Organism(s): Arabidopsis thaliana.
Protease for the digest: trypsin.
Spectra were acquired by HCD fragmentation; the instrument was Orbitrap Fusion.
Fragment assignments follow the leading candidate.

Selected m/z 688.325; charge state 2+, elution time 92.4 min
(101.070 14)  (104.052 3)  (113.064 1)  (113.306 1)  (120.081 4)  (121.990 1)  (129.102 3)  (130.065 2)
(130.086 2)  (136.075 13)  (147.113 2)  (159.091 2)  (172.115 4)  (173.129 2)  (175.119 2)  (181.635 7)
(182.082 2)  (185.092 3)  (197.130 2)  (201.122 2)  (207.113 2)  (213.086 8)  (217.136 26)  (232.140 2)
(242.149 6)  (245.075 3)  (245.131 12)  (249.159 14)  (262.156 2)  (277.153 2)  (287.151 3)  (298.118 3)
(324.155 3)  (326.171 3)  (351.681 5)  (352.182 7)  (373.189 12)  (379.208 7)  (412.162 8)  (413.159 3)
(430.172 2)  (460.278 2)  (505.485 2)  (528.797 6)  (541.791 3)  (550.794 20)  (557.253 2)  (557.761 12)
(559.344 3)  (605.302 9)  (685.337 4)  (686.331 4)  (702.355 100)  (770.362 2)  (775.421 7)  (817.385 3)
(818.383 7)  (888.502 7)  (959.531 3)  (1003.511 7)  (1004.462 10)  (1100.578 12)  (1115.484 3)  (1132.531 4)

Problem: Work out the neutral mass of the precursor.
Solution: Taking the proton mass 1.00728 off the m/z and then multiplying by 2 gives 1374.635 Da.

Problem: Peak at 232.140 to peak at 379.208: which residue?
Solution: Observed 147.068, residue mass 147.068, matched to phenylalanine (F).

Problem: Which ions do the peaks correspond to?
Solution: 702.355 -> y6, 217.136 -> a2, 101.070 -> imm Q, 373.189 -> b3, 245.131 -> b2, 605.302 -> y5, 213.086 -> internal DP, 379.208 -> y3, 242.149 -> internal LQ, 351.681 -> y6 2+, 120.081 -> imm F, 817.385 -> y7, 104.052 -> imm M, 185.092 -> internal DP-CO, 324.155 -> internal PPE, 430.172 -> internal QWD, 175.119 -> y1, 557.253 -> y9-H2O 2+, 232.140 -> y2, 159.091 -> imm W

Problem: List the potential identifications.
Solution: MLQWDPPEFGR (firm, 99%)